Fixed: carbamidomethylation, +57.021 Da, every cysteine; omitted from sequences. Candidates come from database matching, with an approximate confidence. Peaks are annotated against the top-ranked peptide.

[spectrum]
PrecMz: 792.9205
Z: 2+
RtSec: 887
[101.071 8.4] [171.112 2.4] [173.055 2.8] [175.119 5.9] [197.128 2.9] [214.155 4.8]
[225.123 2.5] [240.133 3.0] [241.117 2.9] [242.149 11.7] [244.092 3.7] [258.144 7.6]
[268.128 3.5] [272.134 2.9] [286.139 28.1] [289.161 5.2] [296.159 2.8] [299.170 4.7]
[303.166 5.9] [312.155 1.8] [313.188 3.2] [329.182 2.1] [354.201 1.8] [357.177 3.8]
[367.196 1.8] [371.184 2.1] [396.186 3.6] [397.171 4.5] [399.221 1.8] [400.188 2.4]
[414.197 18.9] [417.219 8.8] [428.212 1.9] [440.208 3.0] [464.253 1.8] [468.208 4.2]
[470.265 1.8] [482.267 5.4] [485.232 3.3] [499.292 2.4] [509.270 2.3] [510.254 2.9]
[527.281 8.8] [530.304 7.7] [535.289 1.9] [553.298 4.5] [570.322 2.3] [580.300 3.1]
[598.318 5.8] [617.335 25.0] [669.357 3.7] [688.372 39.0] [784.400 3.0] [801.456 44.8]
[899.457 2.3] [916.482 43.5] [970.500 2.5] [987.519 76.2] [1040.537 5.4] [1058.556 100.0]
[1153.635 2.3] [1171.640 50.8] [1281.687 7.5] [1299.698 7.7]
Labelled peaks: y1 175.119, y2 289.161, y3 417.219, y4 530.304, y5 617.335, y6 688.372, y7 801.456, y8 916.482, y9 987.519, y10 1058.556, y11 1171.640, y12 1299.698, b2 173.055, b3 286.139, b4 414.197, b5 527.281, b6 598.318, b7 669.357, y2-NH3 272.134, y8-NH3 899.457, y9-NH3 970.500, y10-H2O 1040.537, y11-H2O 1153.635, y12-H2O 1281.687, b3-H2O 268.128, b4-H2O 396.186, b4-NH3 397.171, b5-H2O 509.270, b5-NH3 510.254, a3 258.144, a6 570.322, precursor-NH3++ 784.400, internal GL 171.112, internal LQ-CO 214.155, internal LQ 242.149, internal GLQ 299.170, internal QLA 313.188, internal SLQ 329.182, imm. Q 101.071
Putative IDs:
* DGLQLAADIASLQNR (prob. 0.99)
Theoretical neutral mass: 1583.8267 Da
Backbone bonds with an ion: 13 of 14
Order not shown by the fragments: D1-G2

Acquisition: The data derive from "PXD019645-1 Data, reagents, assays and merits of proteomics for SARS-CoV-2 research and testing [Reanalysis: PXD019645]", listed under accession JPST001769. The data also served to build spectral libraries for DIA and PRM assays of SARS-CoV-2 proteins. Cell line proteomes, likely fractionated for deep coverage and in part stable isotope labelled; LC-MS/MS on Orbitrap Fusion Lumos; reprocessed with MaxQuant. Protease: trypsin. Which instrument? Orbitrap Fusion Lumos.